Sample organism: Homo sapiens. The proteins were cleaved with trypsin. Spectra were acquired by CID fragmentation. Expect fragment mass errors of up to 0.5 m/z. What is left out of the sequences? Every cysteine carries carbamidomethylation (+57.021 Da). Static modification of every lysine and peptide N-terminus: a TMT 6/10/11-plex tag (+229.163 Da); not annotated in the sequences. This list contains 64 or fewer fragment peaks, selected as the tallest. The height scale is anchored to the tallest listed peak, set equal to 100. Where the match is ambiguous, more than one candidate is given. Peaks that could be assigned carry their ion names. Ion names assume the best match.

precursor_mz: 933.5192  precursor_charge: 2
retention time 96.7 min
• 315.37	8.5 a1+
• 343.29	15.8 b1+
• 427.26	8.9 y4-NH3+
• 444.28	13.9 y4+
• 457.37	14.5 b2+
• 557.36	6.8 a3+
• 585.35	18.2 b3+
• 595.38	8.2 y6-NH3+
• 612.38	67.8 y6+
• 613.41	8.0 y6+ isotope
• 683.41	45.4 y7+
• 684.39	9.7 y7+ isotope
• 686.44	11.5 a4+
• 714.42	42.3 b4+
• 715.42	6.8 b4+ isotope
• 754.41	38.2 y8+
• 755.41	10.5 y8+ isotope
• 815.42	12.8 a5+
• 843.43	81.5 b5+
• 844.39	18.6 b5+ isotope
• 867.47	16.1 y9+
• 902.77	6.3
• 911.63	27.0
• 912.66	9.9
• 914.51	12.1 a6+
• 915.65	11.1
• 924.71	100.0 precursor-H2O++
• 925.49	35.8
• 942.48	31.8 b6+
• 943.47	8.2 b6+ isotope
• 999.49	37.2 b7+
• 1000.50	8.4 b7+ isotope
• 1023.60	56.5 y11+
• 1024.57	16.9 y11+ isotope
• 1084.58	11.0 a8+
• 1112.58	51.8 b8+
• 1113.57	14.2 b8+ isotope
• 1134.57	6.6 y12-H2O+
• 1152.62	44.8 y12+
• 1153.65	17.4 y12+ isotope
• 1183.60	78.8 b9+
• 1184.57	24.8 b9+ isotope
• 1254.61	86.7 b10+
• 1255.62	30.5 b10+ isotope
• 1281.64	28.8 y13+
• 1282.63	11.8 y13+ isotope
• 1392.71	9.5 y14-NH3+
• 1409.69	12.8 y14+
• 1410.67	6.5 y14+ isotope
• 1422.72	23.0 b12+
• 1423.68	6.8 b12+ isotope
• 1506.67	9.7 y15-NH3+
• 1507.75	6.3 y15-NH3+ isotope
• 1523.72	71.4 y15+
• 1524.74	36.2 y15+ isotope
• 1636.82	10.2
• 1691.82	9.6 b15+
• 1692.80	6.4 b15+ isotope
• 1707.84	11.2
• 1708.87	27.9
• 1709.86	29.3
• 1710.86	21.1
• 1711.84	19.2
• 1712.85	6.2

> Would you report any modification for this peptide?
None.

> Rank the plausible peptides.
INQEEVGLAAPAPTAR
Estimated probability: 0.99

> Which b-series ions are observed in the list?
b1, b2, b3, b4, b5, b6, b7, b8, b9, b10, b12 and b15.

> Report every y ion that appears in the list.
y4, y6, y7, y8, y9, y11, y12, y13, y14 and y15.

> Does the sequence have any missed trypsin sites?
Zero.

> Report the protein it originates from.
Myeloid cell nuclear differentiation antigen (MNDA, P41218), residues 104 to 119.